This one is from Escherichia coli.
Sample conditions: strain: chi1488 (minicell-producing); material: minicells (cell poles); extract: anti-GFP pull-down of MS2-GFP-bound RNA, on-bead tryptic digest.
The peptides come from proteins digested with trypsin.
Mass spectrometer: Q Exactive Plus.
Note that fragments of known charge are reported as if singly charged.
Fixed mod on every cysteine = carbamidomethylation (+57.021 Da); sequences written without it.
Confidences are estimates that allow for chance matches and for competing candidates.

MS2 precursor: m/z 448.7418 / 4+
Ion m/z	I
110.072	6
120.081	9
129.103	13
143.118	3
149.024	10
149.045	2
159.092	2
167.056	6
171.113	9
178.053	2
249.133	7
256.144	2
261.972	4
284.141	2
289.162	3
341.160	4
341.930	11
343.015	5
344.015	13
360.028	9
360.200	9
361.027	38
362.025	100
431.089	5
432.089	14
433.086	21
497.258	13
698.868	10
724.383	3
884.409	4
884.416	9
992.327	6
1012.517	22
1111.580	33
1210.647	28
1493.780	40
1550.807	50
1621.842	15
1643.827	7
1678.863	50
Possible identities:
  IGAGPWVVKCQVHAGGR, very strong
Formula: C79H126N26O20S
Cleavages seen: 13 of 16
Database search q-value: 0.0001
Protein: Succinate--CoA ligase [ADP-forming] subunit beta (sucC, P0A838)
Location: 38-54
Taxon: Escherichia coli
Neutral mass: 1790.938 Da
Fragment matches: y3 (289.162), y4 (360.200), y5 (497.258), y5++ (249.133), y7 (724.383), y8 (884.416), y9 (1012.517), y10 (1111.580), y11 (1210.647), y12++ (698.868), y13 (1493.780), y14 (1550.807), y15 (1621.842), y16 (1678.863), b2 (171.113), a2 (143.118), int. PW-CO (256.144), int. PW (284.141), int. GPW (341.160), imm(H) (110.072), imm(W) (159.092)